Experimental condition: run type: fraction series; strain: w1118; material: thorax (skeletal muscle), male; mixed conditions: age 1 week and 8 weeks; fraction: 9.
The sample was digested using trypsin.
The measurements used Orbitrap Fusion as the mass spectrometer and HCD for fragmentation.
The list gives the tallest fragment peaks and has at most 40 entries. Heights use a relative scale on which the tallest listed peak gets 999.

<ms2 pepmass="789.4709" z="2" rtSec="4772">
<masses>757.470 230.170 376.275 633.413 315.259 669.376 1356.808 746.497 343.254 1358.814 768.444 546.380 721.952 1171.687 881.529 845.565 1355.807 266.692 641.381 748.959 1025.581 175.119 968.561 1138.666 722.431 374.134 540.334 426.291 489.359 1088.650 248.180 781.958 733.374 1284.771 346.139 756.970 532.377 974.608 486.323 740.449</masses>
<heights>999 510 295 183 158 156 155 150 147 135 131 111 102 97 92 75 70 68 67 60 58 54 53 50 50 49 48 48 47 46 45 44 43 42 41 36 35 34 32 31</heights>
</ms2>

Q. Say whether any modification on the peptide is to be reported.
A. Yes - a TMT 6/10/11-plex tag on the N-terminus, oxidation on M2 and a TMT 6/10/11-plex tag on K10.

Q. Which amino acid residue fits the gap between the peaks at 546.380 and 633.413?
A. Observed difference: 87.033. Matching residue: serine (S). Residue mass: 87.032.

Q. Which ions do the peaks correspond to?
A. 376.275 is y1 +K[TMT6plex], 489.359 is y2 +I, 546.380 is y3 +G, 633.413 is y4 +S, 746.497 is y5 +L, 845.565 is y6 +V, 974.608 is y7 +E, 1088.650 is y8 +N, 343.254 is b1 +[TMT6plex]-L, 733.374 is b4 +M[Oxidation]NE, 1171.687 is y9-CH4SO, 426.291 is b2-CH4SO, 540.334 is b3-CH4SO, 669.376 is b4-CH4SO, 768.444 is b5-CH4SO, 881.529 is b6-CH4SO, 968.561 is b7-CH4SO, 1025.581 is b8-CH4SO, 1138.666 is b9-CH4SO, 315.259 is a1, 757.470 is precursor-CH4SO 2+, 230.170 is whole tag

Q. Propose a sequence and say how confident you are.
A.
  [TMT6plex]-LM[Oxidation]NEVLSGIK[TMT6plex] - 0.99

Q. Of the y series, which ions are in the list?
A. y1, y2, y3, y4, y5, y6, y7 and y8.

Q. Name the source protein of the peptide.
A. ABC-type glutathione-S-conjugate transporter (MRP, Q7KTC0), residues 513 to 522; the same sequence is also encoded elsewhere (other genes: 1).

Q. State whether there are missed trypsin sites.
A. No missed sites.

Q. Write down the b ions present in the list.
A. b1 and b4.